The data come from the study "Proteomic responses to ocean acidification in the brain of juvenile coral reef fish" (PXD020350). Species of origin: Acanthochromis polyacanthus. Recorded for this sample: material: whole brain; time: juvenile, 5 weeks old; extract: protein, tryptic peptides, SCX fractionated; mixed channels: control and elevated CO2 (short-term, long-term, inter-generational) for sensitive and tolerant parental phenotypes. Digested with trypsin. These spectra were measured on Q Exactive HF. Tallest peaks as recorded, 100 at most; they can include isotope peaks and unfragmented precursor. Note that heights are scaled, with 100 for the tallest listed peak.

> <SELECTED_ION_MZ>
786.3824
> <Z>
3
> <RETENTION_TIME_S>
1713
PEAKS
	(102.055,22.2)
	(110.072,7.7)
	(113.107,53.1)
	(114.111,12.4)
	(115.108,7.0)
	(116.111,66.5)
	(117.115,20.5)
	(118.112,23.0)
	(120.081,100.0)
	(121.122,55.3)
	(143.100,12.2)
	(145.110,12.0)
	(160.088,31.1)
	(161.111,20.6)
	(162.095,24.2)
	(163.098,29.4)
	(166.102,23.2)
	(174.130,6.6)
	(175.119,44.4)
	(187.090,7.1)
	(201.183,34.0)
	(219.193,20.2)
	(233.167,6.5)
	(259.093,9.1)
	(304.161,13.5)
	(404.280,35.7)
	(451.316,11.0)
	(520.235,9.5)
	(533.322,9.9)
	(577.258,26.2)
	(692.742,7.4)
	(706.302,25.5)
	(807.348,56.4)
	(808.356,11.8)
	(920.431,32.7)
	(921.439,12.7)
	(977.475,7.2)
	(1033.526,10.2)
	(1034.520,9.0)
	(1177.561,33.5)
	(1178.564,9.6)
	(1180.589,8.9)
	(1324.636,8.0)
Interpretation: [+304.2054]-VEGTDGNEAFLLTEGSEER
Chance of being right: 0.99
Alternatives: n/a
PTMs: an iTRAQ 8-plex tag on the N-terminus | Molecular formula: C92[13C]7H157N26[15N]O39 | Theoretical neutral mass: 2356.1337 Da | Precursor mass error: -3.5 ppm | Cleavages seen: 12 of 18 | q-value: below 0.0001 | Organism: Acanthochromis polyacanthus | Order taken from the database: G3-N7, E8-A9, S16-E17
Interpreted peaks: 175.119 y1, 304.161 y2, 520.235 y4, 577.258 y5, 706.302 y6, 807.348 y7, 920.431 y8, 1033.526 y9, 1180.589 y10, 404.280 b1, 533.322 b2, 977.475 b7, 1177.561 b9, 1324.636 b10, 259.093 int(EE), 102.055 imm. E, 113.107 reporter ion, 114.111 reporter ion, 115.108 reporter ion, 116.111 reporter ion, 117.115 reporter ion, 118.112 reporter ion, 121.122 reporter ion, 808.356 y7 isotope, 921.439 y8 isotope, 1034.520 y9 isotope, 1178.564 b9 isotope